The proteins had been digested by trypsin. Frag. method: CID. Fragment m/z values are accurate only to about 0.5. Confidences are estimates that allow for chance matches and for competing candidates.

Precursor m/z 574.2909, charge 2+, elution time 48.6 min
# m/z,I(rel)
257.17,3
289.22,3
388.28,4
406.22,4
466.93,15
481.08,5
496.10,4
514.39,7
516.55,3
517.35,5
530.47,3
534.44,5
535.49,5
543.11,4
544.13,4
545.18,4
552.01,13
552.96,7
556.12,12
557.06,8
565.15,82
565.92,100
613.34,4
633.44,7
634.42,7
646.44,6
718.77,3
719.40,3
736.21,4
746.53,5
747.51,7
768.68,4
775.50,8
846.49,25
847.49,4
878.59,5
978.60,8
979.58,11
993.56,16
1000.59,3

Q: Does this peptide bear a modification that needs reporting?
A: Yes, the following: an acetaldehyde adduct on the N-terminus.

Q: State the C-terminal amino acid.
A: Arginine [R].

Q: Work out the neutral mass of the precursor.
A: The calculation (m/z − 1.00728) × 2 returns 1146.567 Da.

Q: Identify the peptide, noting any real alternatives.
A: (+26)-KFAEEENVR, 85%

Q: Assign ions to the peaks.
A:
y3	388.28
y4	517.35
y5	646.44
y6	775.50
y7	846.49
y8	993.56
y2-NH3	257.17
b5-H2O	613.34
precursor-H2O++	565.15
y7 13C	847.49

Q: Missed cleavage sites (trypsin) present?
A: 1, after K1.

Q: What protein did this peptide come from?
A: Glutamine synthetase (glnA, P0A040), residues 13 to 21 (other genes whose proteins hold it: 5).

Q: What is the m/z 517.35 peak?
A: For m/z 517.35, the assignment is y4: the last 4 residues (ENVR), charge 1+.